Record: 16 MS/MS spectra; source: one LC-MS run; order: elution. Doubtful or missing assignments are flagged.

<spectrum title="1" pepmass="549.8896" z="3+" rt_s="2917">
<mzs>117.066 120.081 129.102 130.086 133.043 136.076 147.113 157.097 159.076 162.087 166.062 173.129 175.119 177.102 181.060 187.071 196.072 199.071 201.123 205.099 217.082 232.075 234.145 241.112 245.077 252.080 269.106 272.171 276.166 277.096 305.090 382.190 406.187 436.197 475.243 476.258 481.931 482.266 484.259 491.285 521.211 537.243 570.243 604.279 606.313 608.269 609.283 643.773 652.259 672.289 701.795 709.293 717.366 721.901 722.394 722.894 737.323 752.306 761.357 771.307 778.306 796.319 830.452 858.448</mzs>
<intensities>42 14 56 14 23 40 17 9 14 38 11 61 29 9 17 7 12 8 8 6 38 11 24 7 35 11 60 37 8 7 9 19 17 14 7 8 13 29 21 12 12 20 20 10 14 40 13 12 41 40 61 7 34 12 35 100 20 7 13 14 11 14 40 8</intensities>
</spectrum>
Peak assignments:
129.102,y1-H2O
117.066,a1
672.289,y11^2
234.145,y2
133.043,immonium C(cam)
570.243,y9^2
147.113,y1
120.081,immonium F
606.313,y5
130.086,y1-NH3
643.773,y10^2
491.285,y4
305.090,b2
752.306,y12^2
277.096,a2
Putative peptide: [+57.0215]-SC[+57.0215]GFC[+57.0215]NC[+57.0215]VDKESK (prob. 0.70)

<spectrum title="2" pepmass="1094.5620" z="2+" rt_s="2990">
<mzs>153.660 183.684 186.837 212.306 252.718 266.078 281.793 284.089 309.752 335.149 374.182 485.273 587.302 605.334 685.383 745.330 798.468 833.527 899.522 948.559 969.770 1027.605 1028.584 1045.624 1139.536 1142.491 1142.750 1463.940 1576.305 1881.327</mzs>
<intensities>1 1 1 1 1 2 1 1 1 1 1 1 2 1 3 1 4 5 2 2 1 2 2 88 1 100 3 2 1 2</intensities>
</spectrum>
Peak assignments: -
Putative peptide: unidentified

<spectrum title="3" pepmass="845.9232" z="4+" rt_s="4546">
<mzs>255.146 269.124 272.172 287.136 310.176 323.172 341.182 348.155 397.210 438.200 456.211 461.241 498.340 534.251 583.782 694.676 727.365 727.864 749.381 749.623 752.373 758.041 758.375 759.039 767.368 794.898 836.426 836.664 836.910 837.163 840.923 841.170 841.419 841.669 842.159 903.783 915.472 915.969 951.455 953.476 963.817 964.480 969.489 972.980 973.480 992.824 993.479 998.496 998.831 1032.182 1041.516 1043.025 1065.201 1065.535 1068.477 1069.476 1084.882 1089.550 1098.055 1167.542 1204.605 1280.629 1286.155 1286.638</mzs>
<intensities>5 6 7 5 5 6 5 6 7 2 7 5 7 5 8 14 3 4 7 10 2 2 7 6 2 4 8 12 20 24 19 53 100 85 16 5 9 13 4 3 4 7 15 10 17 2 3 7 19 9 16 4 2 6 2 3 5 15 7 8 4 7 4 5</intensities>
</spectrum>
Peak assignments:
841.419,parent-NH3^4+i
841.669,parent-NH3^4+2i
841.170,parent-NH3^4
998.831,y25^3+i
840.923,parent-H2O^4
973.480,y16^2+i
1041.516,y17^2
1089.550,y8
969.489,y24^3
694.676,y17^3
915.969,y15^2+i
972.980,y16^2
915.472,y15^2
583.782,b11-H2O^2
1167.542,b11-NH3
1098.055,y18^2
1280.629,b12-NH3
749.381,y6-NH3
456.211,b5-NH3
964.480,y16-NH3^2
397.210,y3
998.496,y25^3
269.124,b3-H2O
1065.535,y27^3+i
534.251,b10-H2O^2
310.176,y2
287.136,b3
1204.605,y20^2
1286.155,y21^2
1069.476,b10-NH3+i
1068.477,b10-NH3
1065.201,y27^3
Putative peptide: QGTVSPTHYNVIHDTTGLRPDHWQQLSYK isolated at M+2 (prob. 0.85)

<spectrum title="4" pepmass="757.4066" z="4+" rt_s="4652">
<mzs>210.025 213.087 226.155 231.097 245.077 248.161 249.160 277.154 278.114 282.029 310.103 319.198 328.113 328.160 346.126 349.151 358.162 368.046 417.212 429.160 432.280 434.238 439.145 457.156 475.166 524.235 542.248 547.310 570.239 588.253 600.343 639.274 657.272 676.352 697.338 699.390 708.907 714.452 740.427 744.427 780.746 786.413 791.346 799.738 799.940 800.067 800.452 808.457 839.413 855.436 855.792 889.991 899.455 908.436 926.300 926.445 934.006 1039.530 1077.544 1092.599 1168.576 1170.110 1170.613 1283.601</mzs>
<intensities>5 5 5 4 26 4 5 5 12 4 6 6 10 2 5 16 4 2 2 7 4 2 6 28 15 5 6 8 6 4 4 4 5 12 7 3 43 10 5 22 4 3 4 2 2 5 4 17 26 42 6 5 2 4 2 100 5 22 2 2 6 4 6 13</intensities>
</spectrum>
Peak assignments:
708.907,y14^2
1039.530,y21-NH3^2
744.427,y15^2
808.457,y16^2
349.151,b3
278.114,b2
697.338,b13-NH3^2
1170.613,y23^2+i
889.991,y17^2
600.343,y6
1170.110,y23^2
799.940,y16-NH3^2
Putative peptide: YNAIPKPFGATSYQAPARPPAVQAAPSVR isolated at M+1 (prob. 0.90)

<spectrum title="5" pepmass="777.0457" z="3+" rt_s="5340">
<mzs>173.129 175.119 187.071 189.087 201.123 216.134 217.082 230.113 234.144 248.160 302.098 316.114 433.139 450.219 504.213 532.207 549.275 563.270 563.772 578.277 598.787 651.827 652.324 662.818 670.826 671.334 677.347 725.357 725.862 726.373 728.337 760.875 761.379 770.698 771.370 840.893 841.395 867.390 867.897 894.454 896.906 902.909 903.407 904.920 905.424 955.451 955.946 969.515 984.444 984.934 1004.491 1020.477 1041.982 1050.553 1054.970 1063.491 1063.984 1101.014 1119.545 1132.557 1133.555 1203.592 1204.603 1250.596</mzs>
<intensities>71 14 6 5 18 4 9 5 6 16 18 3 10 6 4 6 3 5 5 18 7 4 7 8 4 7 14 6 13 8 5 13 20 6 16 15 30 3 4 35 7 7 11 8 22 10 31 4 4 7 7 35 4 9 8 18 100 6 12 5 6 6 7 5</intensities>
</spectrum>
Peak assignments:
248.160,y2
903.407,b15^2+i
662.818,b11^2
598.787,b10^2
902.909,b15^2
1204.603,y10+i
1004.491,y8
770.698,parent-H2O^3
1133.555,y9+i
1203.592,y10
728.337,b12^2
1132.557,y9
563.772,b9^2+i
563.270,b9^2
867.897,b14^2+i
670.826,y11^2
984.444,b16^2
867.390,b14^2
Putative peptide: KASKEEWEHAQMFMAYLTK isolated at M+1 (prob. 0.90)

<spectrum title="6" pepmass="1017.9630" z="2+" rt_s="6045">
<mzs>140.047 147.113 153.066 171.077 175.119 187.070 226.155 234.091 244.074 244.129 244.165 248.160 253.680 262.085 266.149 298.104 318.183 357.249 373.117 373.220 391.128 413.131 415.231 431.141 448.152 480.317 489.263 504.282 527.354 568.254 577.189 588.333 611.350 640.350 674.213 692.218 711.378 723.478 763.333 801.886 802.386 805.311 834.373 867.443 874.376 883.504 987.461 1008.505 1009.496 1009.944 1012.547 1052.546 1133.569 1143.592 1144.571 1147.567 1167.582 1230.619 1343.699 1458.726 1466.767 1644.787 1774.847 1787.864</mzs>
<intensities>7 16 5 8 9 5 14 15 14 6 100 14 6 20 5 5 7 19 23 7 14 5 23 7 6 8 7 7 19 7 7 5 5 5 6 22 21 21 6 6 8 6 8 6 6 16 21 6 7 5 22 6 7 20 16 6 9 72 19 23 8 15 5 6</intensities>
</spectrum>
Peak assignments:
244.165,y2
1230.619,y11
373.117,b3-H2O
1458.726,y13
692.218,b6
1012.547,y9
723.478,y7
262.085,b2
1143.592,y10
1343.699,y12
357.249,y3
527.354,y5
883.504,y8
147.113,y1
1644.787,y15
234.091,a2
391.128,b3
226.155,y2-H2O
244.074,b2-H2O
480.317,int. PVGLI
431.141,int. EGED
577.189,b5
674.213,b6-H2O
448.152,b4
187.070,int. EG
Putative peptide: C[+57.0215]TEGEDISMEC[+57.0215]PVGLIPK (prob. 0.99)

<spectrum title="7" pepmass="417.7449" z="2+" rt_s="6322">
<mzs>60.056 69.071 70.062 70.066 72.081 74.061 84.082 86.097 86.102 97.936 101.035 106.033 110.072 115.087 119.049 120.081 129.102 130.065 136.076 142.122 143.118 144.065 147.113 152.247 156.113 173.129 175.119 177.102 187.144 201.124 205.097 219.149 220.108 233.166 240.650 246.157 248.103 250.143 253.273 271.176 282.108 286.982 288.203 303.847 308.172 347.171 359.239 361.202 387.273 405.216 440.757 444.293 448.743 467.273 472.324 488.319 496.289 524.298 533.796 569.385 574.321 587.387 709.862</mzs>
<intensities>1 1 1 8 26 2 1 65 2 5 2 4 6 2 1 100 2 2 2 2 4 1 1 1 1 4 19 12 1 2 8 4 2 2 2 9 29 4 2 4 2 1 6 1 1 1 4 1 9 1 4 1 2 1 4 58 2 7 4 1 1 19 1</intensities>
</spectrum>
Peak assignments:
120.081,immonium F
86.097,immonium L/I
488.319,y4
248.103,b2
72.081,immonium V
587.387,y5
175.119,y1
387.273,y3
288.203,y2
271.176,y2-NH3
173.129,int. VT-CO
101.035,b1
220.108,a2
201.124,int. VT
74.061,immonium T
347.171,b3
Putative peptide: [+43.0058]-GFVTVLR (prob. 0.85)

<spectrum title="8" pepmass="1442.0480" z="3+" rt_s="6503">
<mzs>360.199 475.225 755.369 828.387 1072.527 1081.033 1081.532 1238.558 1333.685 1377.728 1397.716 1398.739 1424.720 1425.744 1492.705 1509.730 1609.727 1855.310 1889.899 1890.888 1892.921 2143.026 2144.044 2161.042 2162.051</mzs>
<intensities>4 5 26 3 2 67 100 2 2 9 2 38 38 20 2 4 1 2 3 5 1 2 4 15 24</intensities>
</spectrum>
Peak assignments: -
Putative peptide: no confident match

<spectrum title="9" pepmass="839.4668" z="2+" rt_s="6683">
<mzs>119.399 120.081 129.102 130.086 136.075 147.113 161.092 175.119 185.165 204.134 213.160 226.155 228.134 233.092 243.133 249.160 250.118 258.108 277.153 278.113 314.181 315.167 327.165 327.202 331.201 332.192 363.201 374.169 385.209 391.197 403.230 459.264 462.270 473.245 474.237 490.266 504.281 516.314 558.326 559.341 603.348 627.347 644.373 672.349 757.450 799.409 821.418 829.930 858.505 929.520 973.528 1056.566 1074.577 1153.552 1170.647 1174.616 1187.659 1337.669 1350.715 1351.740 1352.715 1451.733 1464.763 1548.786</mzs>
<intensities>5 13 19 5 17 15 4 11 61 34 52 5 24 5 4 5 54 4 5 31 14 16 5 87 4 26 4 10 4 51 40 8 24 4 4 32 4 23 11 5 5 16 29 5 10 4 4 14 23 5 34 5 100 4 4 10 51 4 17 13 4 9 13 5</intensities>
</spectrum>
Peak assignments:
1074.577,y10
327.202,b3
185.165,a2
250.118,int. NY-CO
213.160,b2
391.197,int. LNY
1187.659,y11
403.230,y4
204.134,y2
973.528,y9
490.266,b4
278.113,int. NY
644.373,y6
332.192,y3
462.270,a4
228.134,int. LN
516.314,y5
858.505,y8
129.102,y1-H2O
1350.715,y12
136.075,immonium Y
627.347,y6-NH3
315.167,y3-NH3
147.113,y1
314.181,y3-H2O
1464.763,y13
757.450,y7
603.348,b5
249.160,int. YL-CO
277.153,int. YL
1056.566,y10-H2O
130.086,y1-NH3
1170.647,y11-NH3
504.281,int. LNYL
Putative peptide: VLNYLTDTIQLAQGK isolated at M+1 (prob. 0.99)

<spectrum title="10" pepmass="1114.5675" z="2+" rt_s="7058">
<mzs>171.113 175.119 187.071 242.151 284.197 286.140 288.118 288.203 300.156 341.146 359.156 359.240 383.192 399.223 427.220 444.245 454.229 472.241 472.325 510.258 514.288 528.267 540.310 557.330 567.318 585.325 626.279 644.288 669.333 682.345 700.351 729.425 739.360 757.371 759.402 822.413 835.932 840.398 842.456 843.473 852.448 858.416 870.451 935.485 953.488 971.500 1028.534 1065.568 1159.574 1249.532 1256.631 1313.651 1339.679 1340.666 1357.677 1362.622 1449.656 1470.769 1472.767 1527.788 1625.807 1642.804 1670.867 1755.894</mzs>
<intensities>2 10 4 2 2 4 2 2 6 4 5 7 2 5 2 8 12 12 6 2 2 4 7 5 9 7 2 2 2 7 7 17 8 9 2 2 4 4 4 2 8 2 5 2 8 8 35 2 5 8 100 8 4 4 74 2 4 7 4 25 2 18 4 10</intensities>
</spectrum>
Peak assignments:
1256.631,y11
1357.677,y12
1028.534,y9
1527.788,y14
1642.804,y15
729.425,y6
472.241,b5
454.229,b5-H2O
175.119,y1
1755.894,y16
757.371,b8
567.318,b6-H2O
444.245,a5
739.360,b8-H2O
953.488,b10-H2O
852.448,b9-H2O
971.500,b10
700.351,b7
1470.769,y13
682.345,b7-H2O
585.325,b6
359.240,y3
472.325,y4
300.156,int. EGL
870.451,b9
359.156,b4
399.223,int. GLLD
557.330,a6
1159.574,y10
286.140,int. LDG
842.456,a9
1339.679,y12-H2O
187.071,int. EG
341.146,b4-H2O
284.197,int. GLL
171.113,int. GL
288.203,y2
288.118,int. TEG
Putative peptide: ATEGLLDGITPMPSDQELALR isolated at M+1 (prob. 0.99)

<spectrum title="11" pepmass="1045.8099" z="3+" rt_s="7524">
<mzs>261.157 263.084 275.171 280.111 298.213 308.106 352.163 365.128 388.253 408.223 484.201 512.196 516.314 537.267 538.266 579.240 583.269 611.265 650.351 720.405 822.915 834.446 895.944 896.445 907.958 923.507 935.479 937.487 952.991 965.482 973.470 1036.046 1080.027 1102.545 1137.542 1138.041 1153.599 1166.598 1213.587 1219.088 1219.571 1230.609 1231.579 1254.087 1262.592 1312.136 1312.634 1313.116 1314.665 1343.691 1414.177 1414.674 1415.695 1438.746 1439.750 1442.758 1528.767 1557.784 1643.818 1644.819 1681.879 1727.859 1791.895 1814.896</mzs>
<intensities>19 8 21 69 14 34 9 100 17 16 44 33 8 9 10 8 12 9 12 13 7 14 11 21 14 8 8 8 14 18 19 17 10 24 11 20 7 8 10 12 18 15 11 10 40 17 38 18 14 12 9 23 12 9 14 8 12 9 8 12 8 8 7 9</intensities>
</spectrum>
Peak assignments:
365.128,b3
280.111,a2
484.201,a4
1262.592,y23^2
308.106,b2
512.196,b4
1102.545,y10
1414.674,y26^2+i
275.171,y3
1138.041,y21^2+i
973.470,y18^2
965.482,y9
388.253,y4
1230.609,y11
834.446,y8
907.958,y17^2
720.405,y7
583.269,a5
1528.767,y14
1343.691,y12
1137.542,y21^2
1254.087,y23-NH3^2
1080.027,y20^2
1213.587,y11-NH3
1414.177,y26^2
352.163,int. FGF
1814.896,y17
611.265,b5
1727.859,y16
516.314,y5
Putative peptide: C[+57.0215]FGFVSYDNVMSAQNAIQHMNGFQIGAK isolated at M+1 (prob. 0.90)

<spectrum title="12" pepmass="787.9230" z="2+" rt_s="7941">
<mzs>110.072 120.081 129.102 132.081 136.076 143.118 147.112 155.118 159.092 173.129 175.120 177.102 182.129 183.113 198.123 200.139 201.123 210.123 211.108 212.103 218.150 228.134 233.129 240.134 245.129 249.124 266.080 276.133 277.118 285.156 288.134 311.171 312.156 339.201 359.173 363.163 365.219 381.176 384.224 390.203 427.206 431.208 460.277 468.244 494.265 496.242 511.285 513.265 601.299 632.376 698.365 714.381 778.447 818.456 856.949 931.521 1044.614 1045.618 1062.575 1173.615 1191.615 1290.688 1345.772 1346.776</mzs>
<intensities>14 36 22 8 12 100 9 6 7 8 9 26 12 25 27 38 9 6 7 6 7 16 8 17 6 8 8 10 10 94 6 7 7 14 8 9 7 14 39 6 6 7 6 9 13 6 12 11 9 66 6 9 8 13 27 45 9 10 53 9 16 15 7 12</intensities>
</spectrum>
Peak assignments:
143.118,a1
285.156,b2
632.376,y6
1062.575,y9
384.224,b3
200.139,y2-H2O
120.081,immonium F
129.102,y1-H2O
1191.615,y10
1290.688,y11
818.456,y7
513.265,b4
201.123,y2-NH3
147.112,y1
1173.615,y10-H2O
431.208,int. PFW
365.219,y3
159.092,immonium W
218.150,y2
245.129,int. PF
496.242,b4-NH3
698.365,int. PFWPGL
Putative peptide: [+57.0215]-INVEPFWPGLFAK (prob. 0.70)

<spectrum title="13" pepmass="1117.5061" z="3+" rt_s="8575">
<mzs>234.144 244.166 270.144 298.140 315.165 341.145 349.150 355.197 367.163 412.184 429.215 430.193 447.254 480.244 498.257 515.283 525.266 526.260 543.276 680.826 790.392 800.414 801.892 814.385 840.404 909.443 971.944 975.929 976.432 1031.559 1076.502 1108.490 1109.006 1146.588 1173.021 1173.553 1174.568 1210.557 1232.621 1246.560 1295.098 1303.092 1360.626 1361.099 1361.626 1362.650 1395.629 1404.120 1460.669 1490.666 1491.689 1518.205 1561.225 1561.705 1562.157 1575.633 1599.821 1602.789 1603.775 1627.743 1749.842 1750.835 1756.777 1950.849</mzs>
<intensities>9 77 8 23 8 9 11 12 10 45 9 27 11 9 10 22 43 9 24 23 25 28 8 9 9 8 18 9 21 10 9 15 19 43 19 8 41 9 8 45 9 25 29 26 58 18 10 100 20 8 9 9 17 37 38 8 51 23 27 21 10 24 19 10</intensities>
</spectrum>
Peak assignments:
1404.120,y24^2
244.166,y2
1246.560,y21^2
412.184,b4-H2O
525.266,b5-H2O
1360.626,y23^2
430.193,b4
1303.092,y22^2
790.392,y8
543.276,b5
298.140,b3-H2O
515.283,y5
1627.743,y15
1460.669,y25^2
1173.021,y20^2
1756.777,y16
971.944,y17^2
1561.225,y27^2
1108.490,y19^2
355.197,y3-H2O
498.257,y5-NH3
1395.629,y24-NH3^2
814.385,y15^2
840.404,b8-H2O
429.215,int. LWE
526.260,b5-NH3
315.165,int. SNI
1232.621,y12
Putative peptide: EVSNISDIFEC[+57.0215]LWEHEESNLQSSTAAEPK isolated at M+1 (prob. 0.99)

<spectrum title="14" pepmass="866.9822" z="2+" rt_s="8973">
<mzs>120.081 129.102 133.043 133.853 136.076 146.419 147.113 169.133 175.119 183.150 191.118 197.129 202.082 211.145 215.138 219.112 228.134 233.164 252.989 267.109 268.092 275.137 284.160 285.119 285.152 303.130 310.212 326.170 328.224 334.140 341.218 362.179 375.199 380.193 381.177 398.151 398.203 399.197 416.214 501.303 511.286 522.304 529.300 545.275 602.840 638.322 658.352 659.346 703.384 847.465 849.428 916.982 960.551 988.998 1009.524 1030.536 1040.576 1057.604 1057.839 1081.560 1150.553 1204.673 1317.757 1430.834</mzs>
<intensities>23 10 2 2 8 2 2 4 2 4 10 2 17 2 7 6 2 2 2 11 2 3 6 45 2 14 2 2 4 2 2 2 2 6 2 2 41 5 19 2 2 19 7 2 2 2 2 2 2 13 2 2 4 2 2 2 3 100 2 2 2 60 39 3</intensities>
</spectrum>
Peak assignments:
1057.604,y9
1204.673,y10
285.119,b3-H2O
398.203,b4-H2O
1317.757,y11
120.081,immonium F
416.214,b4
522.304,y4
202.082,b2
303.130,b3
847.465,y7
129.102,y1-H2O
215.138,int. TI
529.300,b5
399.197,b4-NH3
183.150,int. PL-CO
960.551,y8
328.224,int. TII
1430.834,y12
275.137,a3
1040.576,y9-NH3
511.286,b5-H2O
310.212,int. TII-H2O
326.170,int. PID
197.129,int. TI-H2O
658.352,b6-H2O
602.840,y10^2
147.113,y1
659.346,b6-NH3
501.303,a5
211.145,int. PL
Putative peptide: NSTIIFPLPIDFLS[+27.9949]K (prob. 0.85)

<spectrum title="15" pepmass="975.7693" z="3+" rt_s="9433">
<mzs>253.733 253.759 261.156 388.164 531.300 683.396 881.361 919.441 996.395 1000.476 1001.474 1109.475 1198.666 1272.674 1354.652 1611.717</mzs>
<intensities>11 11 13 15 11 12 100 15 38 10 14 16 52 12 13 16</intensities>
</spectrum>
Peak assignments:
881.361,y7
996.395,y8
1109.475,y9
Putative peptide: IAM[+15.9949]PASSWLDDYFNWIDPSTTC[+57.0215]C[+57.0215]R isolated at M+3 (prob. 0.40); IAMPASSWLDDYFNW[+15.9949]IDPSTTC[+57.0215]C[+57.0215]R isolated at M+3 (prob. 0.10); IAMPASSW[+15.9949]LDDYFNWIDPSTTC[+57.0215]C[+57.0215]R isolated at M+3 (prob. 0.05)

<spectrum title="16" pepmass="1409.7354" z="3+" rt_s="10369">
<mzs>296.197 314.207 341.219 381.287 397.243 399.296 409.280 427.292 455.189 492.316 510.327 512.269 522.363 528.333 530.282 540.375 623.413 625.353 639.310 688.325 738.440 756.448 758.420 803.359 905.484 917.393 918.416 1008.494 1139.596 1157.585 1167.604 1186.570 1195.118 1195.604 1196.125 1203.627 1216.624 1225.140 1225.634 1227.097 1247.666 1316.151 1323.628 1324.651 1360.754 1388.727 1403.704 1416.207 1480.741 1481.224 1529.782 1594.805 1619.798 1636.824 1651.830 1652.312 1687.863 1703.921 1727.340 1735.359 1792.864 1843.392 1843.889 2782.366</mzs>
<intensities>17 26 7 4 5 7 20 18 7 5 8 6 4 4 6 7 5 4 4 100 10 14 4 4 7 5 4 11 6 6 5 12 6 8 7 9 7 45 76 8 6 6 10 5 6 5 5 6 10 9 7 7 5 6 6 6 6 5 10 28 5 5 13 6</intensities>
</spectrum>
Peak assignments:
688.325,y8
1735.359,y33^2
314.207,b3
409.280,b4-H2O
427.292,b4
296.197,b3-H2O
756.448,b7
1843.889,y35^2+i
1186.570,y13
1323.628,y14
738.440,b7-H2O
399.296,a4
540.375,b5
1529.782,y29^2
455.189,int. PGGAGD
1316.151,y25^2
1636.824,y17
1416.207,y27^2
623.413,b6-H2O
1843.392,y35^2
917.393,y10
1792.864,y34^2
1619.798,y17-NH3
803.359,y9
639.310,int. PANEVQ
522.363,b5-H2O
Putative peptide: LLSLLTDPANEVQTVQQAYEVYLSLLHGLVNDPGGAGDSK isolated at M+2 (prob. 0.90)

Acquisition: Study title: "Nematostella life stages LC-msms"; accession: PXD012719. Organism of origin: Nematostella vectensis. For digestion, trypsin was used. Precursors were fragmented using HCD; instrument: Q Exactive.